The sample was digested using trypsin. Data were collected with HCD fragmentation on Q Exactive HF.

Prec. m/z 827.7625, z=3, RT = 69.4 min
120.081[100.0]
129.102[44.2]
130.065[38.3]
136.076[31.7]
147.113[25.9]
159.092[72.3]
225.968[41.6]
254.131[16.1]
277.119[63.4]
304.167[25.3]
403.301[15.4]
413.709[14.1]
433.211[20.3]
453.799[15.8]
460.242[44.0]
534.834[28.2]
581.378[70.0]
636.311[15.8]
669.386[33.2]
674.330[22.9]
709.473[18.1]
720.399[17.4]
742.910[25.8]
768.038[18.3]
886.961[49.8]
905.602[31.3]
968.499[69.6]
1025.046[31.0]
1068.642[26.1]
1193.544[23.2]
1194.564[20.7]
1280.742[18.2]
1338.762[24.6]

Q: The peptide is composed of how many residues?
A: Length: 21 residues.

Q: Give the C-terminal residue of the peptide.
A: R, that is, arginine.

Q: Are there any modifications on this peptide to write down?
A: Modified: yes (carbamidomethylation on C7).

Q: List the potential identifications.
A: GVFELYC(+57.02)QFGPDYPVKPPLVR
Estimated probability: 99%
Lower-ranked matches: none

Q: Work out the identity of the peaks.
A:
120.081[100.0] immonium F
129.102[44.2] a2
130.065[38.3] none
136.076[31.7] immonium Y
147.113[25.9] none
159.092[72.3] none
225.968[41.6] none
254.131[16.1] none
277.119[63.4] internal FE
304.167[25.3] b3
403.301[15.4] none
413.709[14.1] none
433.211[20.3] b4
453.799[15.8] none
460.242[44.0] none
534.834[28.2] y9^2+
581.378[70.0] y5
636.311[15.8] none
669.386[33.2] y12^2+
674.330[22.9] none
709.473[18.1] y6
720.399[17.4] none
742.910[25.8] y13^2+
768.038[18.3] none
886.961[49.8] y15^2+
905.602[31.3] y8
968.499[69.6] y16^2+
1025.046[31.0] y17^2+
1068.642[26.1] none
1193.544[23.2] none
1194.564[20.7] none
1280.742[18.2] y11
1338.762[24.6] none

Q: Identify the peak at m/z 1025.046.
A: Identity of m/z 1025.046: y17^2+ - the last 17 residues (LYCQFGPDYPVKPPLVR), charge 2+.

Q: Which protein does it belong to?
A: Putative bifunctional E2/E3 enzyme R795-like isoform 3 (SMAX5B_005837, A0A2U9BIQ7), residues 779 to 799.

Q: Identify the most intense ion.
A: The ion immonium F gives the peak at m/z 120.081; it corresponds to the immonium ion of phenylalanine.